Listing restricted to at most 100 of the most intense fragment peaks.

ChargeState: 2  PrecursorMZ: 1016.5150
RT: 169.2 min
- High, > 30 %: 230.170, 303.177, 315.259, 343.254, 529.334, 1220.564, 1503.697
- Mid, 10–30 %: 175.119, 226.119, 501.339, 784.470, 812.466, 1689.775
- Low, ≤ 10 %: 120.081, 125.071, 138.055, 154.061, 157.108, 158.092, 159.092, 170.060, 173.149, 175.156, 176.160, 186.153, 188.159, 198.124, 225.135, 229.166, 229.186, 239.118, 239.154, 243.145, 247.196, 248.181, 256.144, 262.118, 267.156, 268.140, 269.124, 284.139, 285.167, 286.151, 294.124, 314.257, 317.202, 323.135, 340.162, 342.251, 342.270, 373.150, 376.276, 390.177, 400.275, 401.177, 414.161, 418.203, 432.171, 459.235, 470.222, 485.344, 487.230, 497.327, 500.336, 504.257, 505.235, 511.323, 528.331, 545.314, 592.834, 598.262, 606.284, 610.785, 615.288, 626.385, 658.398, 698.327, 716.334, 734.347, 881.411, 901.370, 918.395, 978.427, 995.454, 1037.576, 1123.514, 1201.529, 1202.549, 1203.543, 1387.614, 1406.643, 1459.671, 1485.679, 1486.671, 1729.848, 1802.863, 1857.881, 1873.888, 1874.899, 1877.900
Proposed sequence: (+229.16)-LWPWPQNFQTSDQR
Certainty: 99%
Intensity explained: 83%; Backbone bonds with an ion: 13 of 13; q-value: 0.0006; Protein match: Beta-hexosaminidase subunit alpha (HEXA, P06865); Position in protein: 23-36; Protein's organism: Homo sapiens; Observed mass: 2031.015 Da; Order not fixed by the main ion series: none
Assigned peaks: {"y1": 175.119, "y2": 303.177, "y3": 418.203, "y4": 505.235, "y5": 606.284, "y6": 734.347, "y7": 881.411, "y8": 995.454, "y9": 1123.514, "y10": 1220.564, "y10++": 610.785, "y11": 1406.643, "y12": 1503.697, "y13": 1689.775, "b1": 343.254, "b2": 529.334, "b3": 626.385, "b4": 812.466, "b6": 1037.576, "b12": 1729.848, "y1-H2O": 157.108, "y1-NH3": 158.092, "y2-H2O": 285.167, "y2-NH3": 286.151, "y3-NH3": 401.177, "y4-H2O": 487.230, "y6-H2O": 716.334, "y8-NH3": 978.427, "y10-H2O": 1202.549, "y10-NH3": 1203.543, "y12-H2O": 1485.679, "y12-NH3": 1486.671, "b2-H2O": 511.323, "a1": 315.259, "a2": 501.339, "a4": 784.470, "PQ-CO internal": 198.124, "PQ internal": 226.119, "WP-CO internal": 256.144, "NF internal": 262.118, "WP internal": 284.139, "PQN internal": 340.162, "QNF internal": 390.177, "QTSD internal": 432.171, "WPW internal": 470.222, "PQNFQ internal": 615.288, "immonium F": 120.081, "immonium W": 159.092, "whole tag": 230.170}

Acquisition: organism=Homo sapiens. Sample conditions: material: lung tissue; clinical group: never-smoker lung adenocarcinoma without EGFR or ALK alteration; extract: tryptic peptides, high-pH reversed-phase fraction, global proteome; fraction: 1. Cleaved with trypsin. Note that the data were acquired on Q Exactive with HCD fragmentation.